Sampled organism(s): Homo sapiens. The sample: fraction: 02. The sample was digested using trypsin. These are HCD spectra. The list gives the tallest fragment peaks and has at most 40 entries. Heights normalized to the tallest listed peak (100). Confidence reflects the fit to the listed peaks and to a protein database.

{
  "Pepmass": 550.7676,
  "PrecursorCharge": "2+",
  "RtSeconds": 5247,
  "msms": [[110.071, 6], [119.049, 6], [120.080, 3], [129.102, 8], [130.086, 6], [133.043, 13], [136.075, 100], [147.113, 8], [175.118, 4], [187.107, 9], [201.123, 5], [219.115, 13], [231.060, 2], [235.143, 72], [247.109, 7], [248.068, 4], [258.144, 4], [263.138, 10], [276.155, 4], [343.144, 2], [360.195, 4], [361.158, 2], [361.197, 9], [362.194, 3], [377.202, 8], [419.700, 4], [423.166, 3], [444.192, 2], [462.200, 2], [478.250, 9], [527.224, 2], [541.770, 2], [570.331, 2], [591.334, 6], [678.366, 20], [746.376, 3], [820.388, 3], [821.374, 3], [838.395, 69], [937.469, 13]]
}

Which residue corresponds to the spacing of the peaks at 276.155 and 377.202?
Difference 101.047, in line with threonine (T) (residue mass 101.048).

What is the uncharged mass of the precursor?
Take the m/z, subtract 1.00728, multiply what remains by 2, and you get 1099.521 Da.

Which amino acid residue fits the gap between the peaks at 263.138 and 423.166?
They sit 160.028 apart, and that matches cysteine (C) with carbamidomethylation (residue mass 160.031).

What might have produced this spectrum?
YVC[Carbamidomethyl]SLTTEK
Reliability: 99%
Other contenders: none

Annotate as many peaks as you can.
y1-H2O+	129.102
y1-NH3+	130.086
imm C(cam)	133.043
imm Y	136.075
y1+	147.113
internal SL	201.123
a2+	235.143
internal C[Carbamidomethyl]S	248.068
y2-H2O+	258.144
b2+	263.138
y2+	276.155
y3+	377.202
y7++	419.700
b3+	423.166
internal C[Carbamidomethyl]SLT	462.200
y4+	478.250
y5+	591.334
y6+	678.366
y7-H2O+	820.388
y7-NH3+	821.374
y7+	838.395
y8+	937.469

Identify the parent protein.
Schlafen family member 11 (SLFN11, Q7Z7L1), residues 338 to 346.

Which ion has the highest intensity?
The peak at m/z 136.075 is imm Y: the immonium ion of tyrosine.